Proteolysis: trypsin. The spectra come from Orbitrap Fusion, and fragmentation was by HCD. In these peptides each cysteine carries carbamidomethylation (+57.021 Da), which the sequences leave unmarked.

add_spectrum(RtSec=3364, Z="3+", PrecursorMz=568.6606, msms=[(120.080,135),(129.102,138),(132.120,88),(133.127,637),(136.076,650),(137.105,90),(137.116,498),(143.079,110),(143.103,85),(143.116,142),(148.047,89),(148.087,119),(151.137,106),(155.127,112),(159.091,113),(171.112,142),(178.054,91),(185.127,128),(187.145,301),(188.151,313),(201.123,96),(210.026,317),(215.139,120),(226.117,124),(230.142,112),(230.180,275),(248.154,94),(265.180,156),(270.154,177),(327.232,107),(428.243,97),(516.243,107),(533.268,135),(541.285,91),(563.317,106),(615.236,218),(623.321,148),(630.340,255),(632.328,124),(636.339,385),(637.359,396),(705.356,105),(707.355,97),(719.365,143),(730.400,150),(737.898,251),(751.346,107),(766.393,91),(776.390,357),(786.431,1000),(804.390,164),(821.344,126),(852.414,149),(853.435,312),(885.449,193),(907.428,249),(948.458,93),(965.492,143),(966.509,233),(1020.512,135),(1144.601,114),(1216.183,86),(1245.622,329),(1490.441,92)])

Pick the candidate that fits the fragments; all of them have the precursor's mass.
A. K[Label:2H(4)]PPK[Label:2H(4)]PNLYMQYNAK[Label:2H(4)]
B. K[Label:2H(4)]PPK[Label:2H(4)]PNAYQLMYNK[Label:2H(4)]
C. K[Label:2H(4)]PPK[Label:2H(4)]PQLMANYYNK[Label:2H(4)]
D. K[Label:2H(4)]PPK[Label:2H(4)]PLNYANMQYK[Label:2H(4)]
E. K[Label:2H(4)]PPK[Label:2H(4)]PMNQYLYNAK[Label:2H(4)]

Option C, K[Label:2H(4)]PPK[Label:2H(4)]PQLMANYYNK[Label:2H(4)]. Matched fragment ions of the b and y series: 7 for A, 9 for B, 13 for C, 7 for D and 7 for E.

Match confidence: very high, 99%
Explained peaks: y1-H2O (133.127), imm(Y) (136.076), y1 (151.137), b2 (230.180), y2-NH3 (248.154), y2 (265.180), b3 (327.232), y3 (428.243), y10++ (623.321), y5 (705.356), y12++ (737.898), y6 (776.390), y13++ (786.431), y7 (907.428), y8 (1020.512), y10 (1245.622)